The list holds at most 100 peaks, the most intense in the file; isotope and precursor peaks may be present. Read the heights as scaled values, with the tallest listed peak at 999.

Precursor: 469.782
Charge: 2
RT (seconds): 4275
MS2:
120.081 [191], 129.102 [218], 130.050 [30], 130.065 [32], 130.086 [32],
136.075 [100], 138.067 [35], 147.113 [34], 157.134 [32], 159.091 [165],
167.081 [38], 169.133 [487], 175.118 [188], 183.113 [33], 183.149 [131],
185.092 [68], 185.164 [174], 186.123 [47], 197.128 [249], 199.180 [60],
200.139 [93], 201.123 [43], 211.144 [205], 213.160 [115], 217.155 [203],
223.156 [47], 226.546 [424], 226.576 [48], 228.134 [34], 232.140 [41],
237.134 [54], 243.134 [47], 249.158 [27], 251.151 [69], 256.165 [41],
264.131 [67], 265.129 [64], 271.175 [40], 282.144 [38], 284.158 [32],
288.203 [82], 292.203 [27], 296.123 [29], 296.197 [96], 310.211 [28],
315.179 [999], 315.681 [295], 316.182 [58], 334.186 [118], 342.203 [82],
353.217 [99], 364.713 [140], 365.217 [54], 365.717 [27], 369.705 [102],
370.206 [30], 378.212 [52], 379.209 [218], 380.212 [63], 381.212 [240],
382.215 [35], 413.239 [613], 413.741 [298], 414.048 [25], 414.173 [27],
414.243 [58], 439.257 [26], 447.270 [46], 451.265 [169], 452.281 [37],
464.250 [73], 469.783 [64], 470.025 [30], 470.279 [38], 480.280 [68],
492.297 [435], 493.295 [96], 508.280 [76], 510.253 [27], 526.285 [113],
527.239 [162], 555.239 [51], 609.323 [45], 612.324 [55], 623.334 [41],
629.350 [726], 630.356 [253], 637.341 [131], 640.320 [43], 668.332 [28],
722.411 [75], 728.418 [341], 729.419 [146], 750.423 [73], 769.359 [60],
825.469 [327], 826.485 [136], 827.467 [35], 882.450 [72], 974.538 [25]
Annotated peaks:
y1	175.118
y2	232.140
y3	379.209
y4	492.297
y5	629.350
y5++	315.179
y6	728.418
y6++	364.713
y7	825.469
y7++	413.239
b2	211.144
b3	310.211
b4	447.270
y5-NH3	612.324
b3-H2O	292.203
a2	183.149
prec++	469.783
int. PV-CO	169.133
int. PV	197.128
int. HL-CO	223.156
int. VH	237.134
int. HL	251.151
int. PVH	334.186
imm. F	120.081
y5++ 13C	315.681
y5++ 13C2	316.182
y6++ 13C	365.217
y6++ 13C2	365.717
y3 13C	380.212
y7++ 13C	413.741
y7++ 13C2	414.243
y4 13C	493.295
y5 13C	630.356
y6 13C	729.419
Best hit: IPVHLFGR (99%)
Explained intensity: 59%; Protein match: PLP-dependent enzyme possibly involved in cell wall biogenesis (Ferpe_0596, H9UB33); Position in protein: 129-136; Neutral mass: 937.549 Da; Termini: one end was not made by the enzyme; Residues the ladder does not order: none

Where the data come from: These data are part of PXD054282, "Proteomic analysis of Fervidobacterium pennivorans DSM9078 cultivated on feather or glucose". The sample under study is from Fervidobacterium pennivorans DSM 9078. The sample: strain: DSM 9078; genome: CP003260. The protease here was trypsin. The peptides were measured on Orbitrap Exploris 480.